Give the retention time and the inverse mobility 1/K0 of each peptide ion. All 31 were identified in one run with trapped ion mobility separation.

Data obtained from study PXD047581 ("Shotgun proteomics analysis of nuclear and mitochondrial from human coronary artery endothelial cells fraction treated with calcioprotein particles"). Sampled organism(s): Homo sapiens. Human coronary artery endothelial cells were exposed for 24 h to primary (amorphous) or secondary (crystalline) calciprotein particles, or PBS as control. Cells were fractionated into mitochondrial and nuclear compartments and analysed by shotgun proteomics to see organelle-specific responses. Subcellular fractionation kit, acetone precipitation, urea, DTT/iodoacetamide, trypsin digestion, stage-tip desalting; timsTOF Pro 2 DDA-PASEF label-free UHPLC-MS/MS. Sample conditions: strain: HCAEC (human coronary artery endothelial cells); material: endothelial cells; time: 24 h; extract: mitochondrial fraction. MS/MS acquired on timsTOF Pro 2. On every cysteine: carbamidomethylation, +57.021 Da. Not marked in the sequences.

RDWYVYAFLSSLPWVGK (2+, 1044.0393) RT 52.3 min; 1/K0 = 1.224
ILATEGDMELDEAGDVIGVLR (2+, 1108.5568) RT 47.7 min; 1/K0 = 1.217
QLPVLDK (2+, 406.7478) RT 19.4 min; 1/K0 = 0.761
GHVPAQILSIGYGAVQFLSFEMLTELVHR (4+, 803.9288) RT 54.4 min; 1/K0 = 1.047
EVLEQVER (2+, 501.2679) RT 14.1 min; 1/K0 = 0.817
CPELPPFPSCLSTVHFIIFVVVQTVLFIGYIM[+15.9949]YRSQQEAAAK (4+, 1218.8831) RT 54.7 min; 1/K0 = 1.382
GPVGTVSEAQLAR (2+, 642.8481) RT 18.6 min; 1/K0 = 0.924
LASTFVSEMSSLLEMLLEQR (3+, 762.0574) RT 54.6 min; 1/K0 = 0.971
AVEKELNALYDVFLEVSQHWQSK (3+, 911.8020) RT 51.9 min; 1/K0 = 1.100
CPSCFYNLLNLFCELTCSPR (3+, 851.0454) RT 54.1 min; 1/K0 = 1.052
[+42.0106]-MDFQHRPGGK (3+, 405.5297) RT 12.7 min; 1/K0 = 0.694
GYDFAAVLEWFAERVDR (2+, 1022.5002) RT 53.0 min; 1/K0 = 1.266
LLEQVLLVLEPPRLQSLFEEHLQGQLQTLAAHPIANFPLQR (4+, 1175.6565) RT 52.9 min; 1/K0 = 1.308
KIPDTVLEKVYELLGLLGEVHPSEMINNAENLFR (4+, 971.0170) RT 54.4 min; 1/K0 = 1.004
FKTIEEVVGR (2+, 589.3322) RT 21.1 min; 1/K0 = 0.891
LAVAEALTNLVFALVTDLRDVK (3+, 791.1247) RT 54.6 min; 1/K0 = 1.037
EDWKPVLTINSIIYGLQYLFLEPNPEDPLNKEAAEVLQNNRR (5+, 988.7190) RT 54.3 min; 1/K0 = 1.139
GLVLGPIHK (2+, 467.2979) RT 19.3 min; 1/K0 = 0.825
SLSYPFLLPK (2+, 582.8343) RT 41.7 min; 1/K0 = 0.894
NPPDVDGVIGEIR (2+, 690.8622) RT 33.9 min; 1/K0 = 0.990
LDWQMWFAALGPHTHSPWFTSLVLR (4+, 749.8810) RT 52.3 min; 1/K0 = 0.926
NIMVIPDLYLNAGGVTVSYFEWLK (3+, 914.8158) RT 54.0 min; 1/K0 = 1.147
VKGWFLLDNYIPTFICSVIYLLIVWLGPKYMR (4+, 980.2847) RT 54.9 min; 1/K0 = 1.122
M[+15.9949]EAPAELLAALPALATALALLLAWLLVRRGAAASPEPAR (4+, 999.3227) RT 54.7 min; 1/K0 = 1.209
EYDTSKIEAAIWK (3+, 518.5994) RT 32.5 min; 1/K0 = 0.783
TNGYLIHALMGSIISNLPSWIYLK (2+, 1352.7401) RT 53.9 min; 1/K0 = 1.407
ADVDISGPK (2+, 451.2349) RT 12.5 min; 1/K0 = 0.773
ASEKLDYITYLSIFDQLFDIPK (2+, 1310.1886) RT 53.9 min; 1/K0 = 1.351
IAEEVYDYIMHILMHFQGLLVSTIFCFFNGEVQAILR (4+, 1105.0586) RT 54.9 min; 1/K0 = 1.050
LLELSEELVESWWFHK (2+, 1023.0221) RT 51.5 min; 1/K0 = 1.279
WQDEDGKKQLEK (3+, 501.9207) RT 8.2 min; 1/K0 = 0.783